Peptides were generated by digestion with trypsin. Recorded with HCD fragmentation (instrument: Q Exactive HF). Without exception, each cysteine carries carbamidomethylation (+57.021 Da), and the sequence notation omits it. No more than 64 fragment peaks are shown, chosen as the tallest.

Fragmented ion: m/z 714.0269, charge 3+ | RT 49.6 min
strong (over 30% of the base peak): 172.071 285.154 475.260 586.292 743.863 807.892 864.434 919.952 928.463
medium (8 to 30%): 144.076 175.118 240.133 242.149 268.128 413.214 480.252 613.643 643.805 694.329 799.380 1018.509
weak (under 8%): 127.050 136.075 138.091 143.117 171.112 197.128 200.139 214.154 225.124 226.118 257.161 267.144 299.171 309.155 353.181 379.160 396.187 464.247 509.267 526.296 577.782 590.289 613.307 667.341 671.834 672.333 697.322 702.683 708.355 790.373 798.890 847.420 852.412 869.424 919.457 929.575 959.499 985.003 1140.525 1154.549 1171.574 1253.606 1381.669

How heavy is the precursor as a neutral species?
Using (m/z − 1.00728) × 3, the mass is 2139.059 Da.

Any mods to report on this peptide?
No modification to report.

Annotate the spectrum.
175.118,y(1)
475.260,y(4)
590.289,y(5)
959.499,y(8)
480.252,y(8) 2+
1171.574,y(10)
586.292,y(10) 2+
643.805,y(11) 2+
694.329,y(12) 2+
743.863,y(13) 2+
807.892,y(14) 2+
864.434,y(15) 2+
928.463,y(16) 2+
985.003,y(17) 2+
172.071,b(2)
285.154,b(3)
413.214,b(4)
526.296,b(5)
919.457,b(17) 2+
672.333,y(6)-NH3
1154.549,y(10)-NH3
577.782,y(10)-NH3 2+
798.890,y(14)-H2O 2+
799.380,y(14)-NH3 2+
919.952,y(16)-NH3 2+
267.144,b(3)-H2O
268.128,b(3)-NH3
396.187,b(4)-NH3
509.267,b(5)-NH3
144.076,a(2)
257.161,a(3)
708.355,parent-NH3 3+
143.117,int. GI-CO
171.112,int. GI
214.154,int. IQ-CO
242.149,int. IQ
299.171,int. GIQ
697.322,int. PDRNVD

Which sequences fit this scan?
NGIQLQVTDPDRNVDTAQR, probability 0.99

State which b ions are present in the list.
b2, b3, b4, b5 and b17.